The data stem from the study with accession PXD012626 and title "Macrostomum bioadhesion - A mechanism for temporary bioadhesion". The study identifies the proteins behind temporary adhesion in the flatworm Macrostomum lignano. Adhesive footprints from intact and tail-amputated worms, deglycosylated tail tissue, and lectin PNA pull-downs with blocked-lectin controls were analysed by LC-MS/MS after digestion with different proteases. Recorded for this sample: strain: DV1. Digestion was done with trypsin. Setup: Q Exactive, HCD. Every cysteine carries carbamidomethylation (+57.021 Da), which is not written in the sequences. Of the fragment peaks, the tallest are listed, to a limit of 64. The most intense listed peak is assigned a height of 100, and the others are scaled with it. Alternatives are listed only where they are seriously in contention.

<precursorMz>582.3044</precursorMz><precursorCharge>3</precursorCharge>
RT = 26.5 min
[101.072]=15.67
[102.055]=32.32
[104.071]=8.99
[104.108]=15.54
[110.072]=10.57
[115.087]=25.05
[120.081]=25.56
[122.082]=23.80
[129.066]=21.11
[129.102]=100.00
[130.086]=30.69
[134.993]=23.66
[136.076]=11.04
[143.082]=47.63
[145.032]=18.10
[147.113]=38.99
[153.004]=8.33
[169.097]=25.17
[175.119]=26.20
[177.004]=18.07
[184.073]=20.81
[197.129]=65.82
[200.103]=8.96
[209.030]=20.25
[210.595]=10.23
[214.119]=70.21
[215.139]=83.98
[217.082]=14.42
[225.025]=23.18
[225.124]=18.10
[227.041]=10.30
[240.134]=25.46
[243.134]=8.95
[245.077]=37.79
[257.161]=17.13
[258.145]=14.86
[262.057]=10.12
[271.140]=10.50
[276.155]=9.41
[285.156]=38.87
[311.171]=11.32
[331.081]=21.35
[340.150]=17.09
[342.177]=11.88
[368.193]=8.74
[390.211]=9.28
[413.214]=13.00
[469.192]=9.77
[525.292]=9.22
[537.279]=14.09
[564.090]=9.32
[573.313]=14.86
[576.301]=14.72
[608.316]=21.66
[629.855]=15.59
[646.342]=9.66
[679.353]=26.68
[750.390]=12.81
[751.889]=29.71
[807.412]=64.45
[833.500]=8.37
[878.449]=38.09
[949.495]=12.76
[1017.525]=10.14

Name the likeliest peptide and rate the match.
EIDELKQDKQELEK 0.99

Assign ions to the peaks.
y1 147.113, y2 276.155, y5 646.342, y8 1017.525, y9++ 573.313, y10++ 629.855, y12++ 751.889, b2 243.134, y1-H2O 129.102, y1-NH3 130.086, y2-H2O 258.145, b2-H2O 225.124, b3-H2O 340.150, b4-H2O 469.192, a1 102.055, a2 215.139, parent-H2O+++ 576.301, Imm-Q 101.072
Likely interfering peptide: AAAAAGAAAFSQR, 2+, precursor 581.80. Ions: b2 143.082, y1 175.119, b3 214.119, b4 285.156, y3 390.211, b6 413.214, y4 537.279, y5 608.316, y6 679.353, y7 750.390, y8 807.412, y9 878.449